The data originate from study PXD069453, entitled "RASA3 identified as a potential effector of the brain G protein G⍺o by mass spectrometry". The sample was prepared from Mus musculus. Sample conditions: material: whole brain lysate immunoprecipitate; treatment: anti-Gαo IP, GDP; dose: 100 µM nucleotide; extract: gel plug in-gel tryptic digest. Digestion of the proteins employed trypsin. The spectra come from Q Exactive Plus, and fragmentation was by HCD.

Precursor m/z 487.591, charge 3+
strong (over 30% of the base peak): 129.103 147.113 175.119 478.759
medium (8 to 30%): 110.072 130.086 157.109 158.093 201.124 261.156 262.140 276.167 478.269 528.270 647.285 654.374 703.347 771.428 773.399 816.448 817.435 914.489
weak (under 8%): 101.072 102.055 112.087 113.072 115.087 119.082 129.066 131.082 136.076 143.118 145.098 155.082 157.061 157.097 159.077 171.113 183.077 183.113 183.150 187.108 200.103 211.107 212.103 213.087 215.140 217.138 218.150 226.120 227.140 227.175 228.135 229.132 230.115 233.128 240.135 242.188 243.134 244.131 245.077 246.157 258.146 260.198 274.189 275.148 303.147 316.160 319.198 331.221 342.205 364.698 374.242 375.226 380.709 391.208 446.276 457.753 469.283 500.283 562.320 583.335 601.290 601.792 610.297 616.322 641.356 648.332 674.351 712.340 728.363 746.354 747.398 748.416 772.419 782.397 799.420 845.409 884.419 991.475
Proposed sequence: LKEVDEGQKDTAK (prob. 0.90)
Chemical formula: C61H105N17O24
Calculated mass: 1459.7518 Da
Backbone bonds with an ion: 8 of 12
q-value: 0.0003
From protein: 480-kDa ankyrinG (Ank3, W6PPR4)
Species: Mus musculus
Annotation: 147.113 = y1 | 218.150 = y2 | 319.198 = y3 | 562.320 = y5 | 747.398 = y7 | 991.475 = y9 | 610.297 = y11^2 | 674.351 = y12^2 | 242.188 = b2 | 129.103 = y1-18 | 130.086 = y1-17 | 201.124 = y2-17 | 601.290 = y11-18^2 | 227.140 = b4-17^2 | 101.072 = imm Q | 102.055 = imm E | 601.792 = y11-18^2 M+1